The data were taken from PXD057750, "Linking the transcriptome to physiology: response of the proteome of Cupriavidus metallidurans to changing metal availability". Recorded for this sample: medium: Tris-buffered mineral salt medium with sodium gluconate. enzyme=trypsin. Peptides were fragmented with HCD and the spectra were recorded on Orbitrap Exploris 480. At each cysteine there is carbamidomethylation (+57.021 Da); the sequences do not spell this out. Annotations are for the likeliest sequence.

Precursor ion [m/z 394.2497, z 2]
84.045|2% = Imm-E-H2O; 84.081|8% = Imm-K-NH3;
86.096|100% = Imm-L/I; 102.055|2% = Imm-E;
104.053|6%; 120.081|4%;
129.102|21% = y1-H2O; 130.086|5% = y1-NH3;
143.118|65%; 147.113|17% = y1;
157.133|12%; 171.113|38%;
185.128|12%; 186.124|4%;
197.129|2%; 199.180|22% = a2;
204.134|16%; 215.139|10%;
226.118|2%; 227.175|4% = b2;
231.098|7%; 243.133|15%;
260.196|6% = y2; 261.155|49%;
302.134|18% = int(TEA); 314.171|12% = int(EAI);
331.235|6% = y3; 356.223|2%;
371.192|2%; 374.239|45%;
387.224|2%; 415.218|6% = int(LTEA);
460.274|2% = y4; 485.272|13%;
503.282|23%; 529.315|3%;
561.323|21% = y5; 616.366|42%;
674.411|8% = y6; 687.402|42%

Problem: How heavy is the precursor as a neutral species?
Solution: Result 786.485 Da; calc: (m/z − 1.00728) × 2.

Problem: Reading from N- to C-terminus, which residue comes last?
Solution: Lysine, i.e. K.

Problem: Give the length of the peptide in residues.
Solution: 7 residues.

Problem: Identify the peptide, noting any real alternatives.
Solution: LLTEAIK
Certainty: confident
Probable co-eluting peptide: VALELGGK [z=2] - 171.113 b2, 204.134 y2, 261.155 y3, 374.239 y4, 503.282 y5, 616.366 y6, 687.402 y7